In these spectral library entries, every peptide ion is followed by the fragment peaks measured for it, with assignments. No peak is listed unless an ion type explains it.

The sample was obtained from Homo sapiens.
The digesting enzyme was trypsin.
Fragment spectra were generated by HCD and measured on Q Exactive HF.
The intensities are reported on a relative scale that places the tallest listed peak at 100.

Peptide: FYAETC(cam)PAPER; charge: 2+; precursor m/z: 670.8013
-----
120.081 : 75 "immonium F"
136.076 : 91 "immonium Y"
158.093 : 5 "y1-NH3"
173.093 : 5 "internal AE-CO"
175.119 : 32 "y1"
201.087 : 9 "internal AE"
207.113 : 7 "internal YA-CO"
235.107 : 7 "internal YA"
262.086 : 5 "internal TC(cam)"
283.144 : 100 "a2"
284.125 : 4 "internal AET-H2O"
302.134 : 4 "internal AET"
311.139 : 43 "b2"
382.176 : 12 "b3"
384.188 : 14 "y3-NH3"
401.214 : 15 "y3"
472.252 : 6 "y4"
552.278 : 4 "y5-NH3"
569.305 : 56 "y5"
729.336 : 23 "y6"
830.384 : 41 "y7"
959.426 : 26 "y8"
1012.452 : 4 "y9-H2O"
1030.463 : 65 "y9"
-----
Probability: 0.99

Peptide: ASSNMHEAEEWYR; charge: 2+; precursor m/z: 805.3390
-----
110.072 : 68 "immonium H"
131.082 : 17 "a2"
136.076 : 22 "immonium Y"
158.093 : 6 "y1-NH3"
159.077 : 19 "b2"
159.092 : 8 "immonium W"
175.119 : 62 "y1"
201.087 : 6 "internal EA"
202.082 : 19 "internal SN"
228.098 : 16 "b3-H2O"
267.109 : 17 "internal HE"
269.107 : 8 "internal MH"
321.156 : 9 "y2-NH3"
338.182 : 9 "y2"
342.142 : 14 "b4-H2O"
360.152 : 18 "b4"
491.192 : 9 "b5"
524.261 : 37 "y3"
560.246 : 37 "y8++"
628.251 : 18 "b6"
653.304 : 25 "y4"
717.304 : 5 "y11-H2O++"
729.300 : 5 "a7"
757.292 : 7 "b7"
769.819 : 9 "y12++"
782.345 : 25 "y5"
796.337 : 5 "p-H2O++"
796.831 : 9 "p-NH3++"
853.385 : 92 "y6"
957.368 : 8 "b9"
964.418 : 7 "y7-H2O"
982.429 : 100 "y7"
1119.487 : 92 "y8"
1250.524 : 23 "y9"
-----
Probability: 0.99

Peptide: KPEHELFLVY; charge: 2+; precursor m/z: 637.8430
-----
110.072 : 29 "immonium H"
120.081 : 100 "immonium F"
136.076 : 53 "immonium Y"
182.082 : 22 "y1"
281.151 : 7 "y2"
367.697 : 10 "b6++"
441.229 : 25 "b7++"
497.772 : 10 "b8++"
621.298 : 8 "b5"
753.361 : 9 "internal PEHELF"
881.449 : 29 "b7"
994.535 : 13 "b8"
-----
Probability: 0.98

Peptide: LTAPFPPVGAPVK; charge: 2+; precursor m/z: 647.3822
-----
120.081 : 28 "immonium F"
129.102 : 8 "y1-H2O"
130.087 : 3 "y1-NH3"
141.102 : 13 "internal AP-CO"
147.113 : 12 "y1"
169.097 : 20 "internal AP"
187.144 : 12 "a2"
197.129 : 72 "b2-H2O"
215.139 : 11 "b2"
217.134 : 54 "internal PF-CO"
229.154 : 3 "y2-NH3"
245.128 : 26 "internal PF"
268.166 : 19 "b3-H2O"
294.181 : 8 "internal PPV"
316.165 : 3 "internal APF"
334.211 : 7 "y7++"
343.235 : 14 "y3"
382.737 : 88 "y8++"
422.240 : 19 "internal PPVGA"
471.292 : 8 "y5"
504.799 : 2 "y10++"
667.414 : 30 "y7"
764.466 : 100 "y8"
911.535 : 13 "y9"
1008.587 : 19 "y10"
1079.622 : 3 "y11"
-----
Probability: 0.99